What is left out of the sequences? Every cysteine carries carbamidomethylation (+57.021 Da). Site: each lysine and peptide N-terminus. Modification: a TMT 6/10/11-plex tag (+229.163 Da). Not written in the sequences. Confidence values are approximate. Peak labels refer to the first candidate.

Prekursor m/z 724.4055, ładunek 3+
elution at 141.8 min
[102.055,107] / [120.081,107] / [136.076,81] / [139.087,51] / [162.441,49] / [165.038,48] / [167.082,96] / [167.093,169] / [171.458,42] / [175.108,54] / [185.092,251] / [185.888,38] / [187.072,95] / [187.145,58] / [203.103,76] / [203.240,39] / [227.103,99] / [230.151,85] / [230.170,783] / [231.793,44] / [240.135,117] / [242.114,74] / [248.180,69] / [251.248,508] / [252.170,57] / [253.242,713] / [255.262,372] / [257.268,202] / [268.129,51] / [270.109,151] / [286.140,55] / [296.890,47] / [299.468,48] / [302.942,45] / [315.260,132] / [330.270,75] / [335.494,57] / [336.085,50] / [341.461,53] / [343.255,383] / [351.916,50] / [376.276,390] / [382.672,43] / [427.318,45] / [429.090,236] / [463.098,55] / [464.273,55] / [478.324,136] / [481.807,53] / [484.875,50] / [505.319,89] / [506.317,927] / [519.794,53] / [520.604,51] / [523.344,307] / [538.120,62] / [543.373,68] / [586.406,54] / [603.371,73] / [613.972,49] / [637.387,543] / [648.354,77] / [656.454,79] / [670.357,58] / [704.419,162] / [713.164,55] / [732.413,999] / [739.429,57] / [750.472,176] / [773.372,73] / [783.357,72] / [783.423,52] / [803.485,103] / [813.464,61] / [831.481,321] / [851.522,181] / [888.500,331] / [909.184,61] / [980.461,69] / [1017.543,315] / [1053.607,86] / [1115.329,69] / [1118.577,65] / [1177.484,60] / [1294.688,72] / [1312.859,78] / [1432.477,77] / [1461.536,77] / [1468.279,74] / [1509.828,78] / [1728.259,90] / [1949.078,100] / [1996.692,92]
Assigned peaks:
mz,ion
732.413,b4
506.317,b2
230.170,tag ion
637.387,y3
376.276,y1
343.255,b1
888.500,b6
831.481,b5
1017.543,b7
523.344,y2
185.092,TT-H2O internal
851.522,y5
750.472,y4
704.419,a4
478.324,a2
315.260,a1
120.081,imm(F)
102.055,imm(E)
803.485,a5
227.103,PE internal
187.072,GE internal
1053.607,y7
136.076,imm(Y)
203.103,TT internal
603.371,b3
813.464,b5-H2O
286.140,EVG internal
175.108,TT-CO internal
268.129,EVG-H2O internal
Rank 1: LYPEVGETTTTLNFK
Match probability: 99%
Competing matches: none in contention
Modified residues: only the fixed ones; Molecular formula: C94[13C]8H161N19[15N]2O30; Error: +0.9 ppm; Share of listed intensity explained: 55%; From protein: Apolipoprotein Bb, tandem duplicate 2 (A0A3Q2C8H7); Organism: Cyprinodon variegatus

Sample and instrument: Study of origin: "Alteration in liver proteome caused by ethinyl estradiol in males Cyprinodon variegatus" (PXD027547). Sample: Cyprinodon variegatus. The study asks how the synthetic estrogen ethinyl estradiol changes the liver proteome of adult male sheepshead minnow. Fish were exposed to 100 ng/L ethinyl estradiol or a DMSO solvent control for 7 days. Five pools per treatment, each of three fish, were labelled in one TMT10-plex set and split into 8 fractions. Recorded for this sample: run type: fraction series; material: liver; sex: male; TMT mix: 5 ethinyl estradiol 100 ng/L pools and 5 solvent control (DMSO) pools; time: 7 days exposure. The proteins were cleaved with trypsin. Spectra were acquired on LTQ Orbitrap Elite.